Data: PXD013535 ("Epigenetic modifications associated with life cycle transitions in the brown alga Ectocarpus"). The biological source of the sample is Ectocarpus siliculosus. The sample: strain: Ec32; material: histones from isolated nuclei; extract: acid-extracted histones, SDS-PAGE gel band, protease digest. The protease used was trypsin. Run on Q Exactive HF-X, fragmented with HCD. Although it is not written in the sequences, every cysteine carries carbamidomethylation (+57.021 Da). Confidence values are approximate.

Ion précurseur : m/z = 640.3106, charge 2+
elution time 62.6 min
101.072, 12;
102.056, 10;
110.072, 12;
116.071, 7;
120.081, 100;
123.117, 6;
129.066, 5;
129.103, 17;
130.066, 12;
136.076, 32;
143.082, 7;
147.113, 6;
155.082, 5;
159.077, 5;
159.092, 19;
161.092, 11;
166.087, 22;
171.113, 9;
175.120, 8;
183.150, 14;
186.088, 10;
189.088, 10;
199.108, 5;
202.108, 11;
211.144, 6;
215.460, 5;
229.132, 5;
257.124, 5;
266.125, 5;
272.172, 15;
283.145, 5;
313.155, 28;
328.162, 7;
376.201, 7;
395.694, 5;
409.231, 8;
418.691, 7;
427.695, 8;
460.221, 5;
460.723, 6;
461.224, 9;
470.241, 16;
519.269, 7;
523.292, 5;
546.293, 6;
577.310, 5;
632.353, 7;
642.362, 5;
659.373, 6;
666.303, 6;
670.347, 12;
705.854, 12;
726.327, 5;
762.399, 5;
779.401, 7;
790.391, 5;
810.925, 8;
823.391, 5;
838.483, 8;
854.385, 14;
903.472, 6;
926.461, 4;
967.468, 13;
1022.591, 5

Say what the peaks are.
y1 = 166.087 | y2 = 313.155 | b2 = 189.088 | b7 = 726.327 | b8 = 854.385 | b8++ = 427.695 | b9 = 967.468 | b8-CH4SO = 790.391 | b8-H2O++ = 418.691 | b9-CH4SO = 903.472 | a2 = 161.092 | imm. Q = 101.072 | imm. H = 110.072 | imm. F = 120.081

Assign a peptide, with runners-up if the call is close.
  STM[+15.9949]GPVHQIFF (0.98)